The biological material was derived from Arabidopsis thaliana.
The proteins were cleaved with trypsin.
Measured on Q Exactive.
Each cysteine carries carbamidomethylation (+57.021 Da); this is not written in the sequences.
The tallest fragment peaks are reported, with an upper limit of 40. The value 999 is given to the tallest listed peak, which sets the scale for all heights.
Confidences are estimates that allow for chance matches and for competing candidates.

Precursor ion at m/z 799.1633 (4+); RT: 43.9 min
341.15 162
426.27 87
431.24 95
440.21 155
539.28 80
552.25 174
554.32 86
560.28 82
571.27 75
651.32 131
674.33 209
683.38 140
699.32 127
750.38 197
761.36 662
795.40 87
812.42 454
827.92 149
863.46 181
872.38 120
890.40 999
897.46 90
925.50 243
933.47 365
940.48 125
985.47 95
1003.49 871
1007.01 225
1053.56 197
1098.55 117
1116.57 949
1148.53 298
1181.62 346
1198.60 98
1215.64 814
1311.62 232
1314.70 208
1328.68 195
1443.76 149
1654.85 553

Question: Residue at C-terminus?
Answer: R, that is, arginine.

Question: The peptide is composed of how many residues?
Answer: 27 residues long.

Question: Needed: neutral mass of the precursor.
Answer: With 1.00728 as the proton mass, (m/z − 1.00728) × 4 = 3192.624 Da.

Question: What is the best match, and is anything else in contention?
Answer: IQAIQEELQQFPNPNEVVLLESNEQQR - very high

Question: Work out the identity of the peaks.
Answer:
  341.15 int. PNE
  426.27 b4
  431.24 y3
  440.21 int. PNEV
  539.28 int. PNEVV
  554.32 b5
  560.28 y4
  651.32 int. PNPNEV
  674.33 y5
  683.38 b6
  761.36 y6
  795.40 b7-NH3
  812.42 b7
  827.92 y14^2
  872.38 y7-H2O
  890.40 y7
  925.50 b8
  933.47 y16^2
  985.47 y8-H2O
  1003.49 y8
  1007.01 y17^2
  1053.56 b9
  1098.55 y9-H2O
  1116.57 y9
  1181.62 b10
  1198.60 y10-NH3
  1215.64 y10
  1314.70 y11
  1328.68 b11
  1443.76 y12
  1654.85 y14

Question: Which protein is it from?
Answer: ATP synthase protein MI25 (ATP4, Q04613), residues 65 to 91.

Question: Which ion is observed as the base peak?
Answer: The identity of the m/z 890.40 peak is y7: the last 7 residues (ESNEQQR), charge 1+.

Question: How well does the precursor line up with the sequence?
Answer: The m/z calculates to 799.1586, so the error is +5.9 ppm.

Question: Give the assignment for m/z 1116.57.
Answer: At m/z 1116.57 the ion is y9, which denotes the last 9 residues (LLESNEQQR), charge 1+.